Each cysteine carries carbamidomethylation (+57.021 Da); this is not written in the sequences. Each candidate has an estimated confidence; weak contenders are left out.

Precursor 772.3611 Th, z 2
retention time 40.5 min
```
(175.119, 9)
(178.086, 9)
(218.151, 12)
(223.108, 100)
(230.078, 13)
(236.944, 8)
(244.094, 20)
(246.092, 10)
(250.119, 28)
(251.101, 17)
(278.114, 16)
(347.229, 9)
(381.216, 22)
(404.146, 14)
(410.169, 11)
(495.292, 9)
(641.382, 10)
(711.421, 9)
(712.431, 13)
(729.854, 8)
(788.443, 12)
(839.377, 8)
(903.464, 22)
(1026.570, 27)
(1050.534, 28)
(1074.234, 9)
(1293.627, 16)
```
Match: SYNEFDFFLYAK (confidence 99%)
Mass error: +2.9 ppm
Share of listed intensity explained: 63%
Residues the ladder does not order: S1-Y2, N3-E4, F7-L9, A11-K12
Annotated peaks: y2 = 218.151; y3 = 381.216; y6 = 788.443; y7 = 903.464; y8 = 1050.534; y10 = 1293.627; b2 = 251.101; a2 = 223.108; internal-NE = 244.094; internal-YN-CO = 250.119; internal-YN = 278.114

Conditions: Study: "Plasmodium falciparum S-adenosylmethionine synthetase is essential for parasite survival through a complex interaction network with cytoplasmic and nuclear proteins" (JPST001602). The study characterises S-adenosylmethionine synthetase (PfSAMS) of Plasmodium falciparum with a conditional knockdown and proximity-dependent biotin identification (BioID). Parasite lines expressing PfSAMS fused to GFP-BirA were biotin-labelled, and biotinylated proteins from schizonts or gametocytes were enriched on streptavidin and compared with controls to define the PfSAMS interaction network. Recorded for this sample: organism: Plasmodium falciparum; strain: NF54; extract: streptavidin pull-down of biotinylated proteins; method: nanoLC-MS/MS Orbitrap Exploris 480 DDA positive mode. The peptides come from proteins digested with trypsin. How were the ions fragmented? By HCD.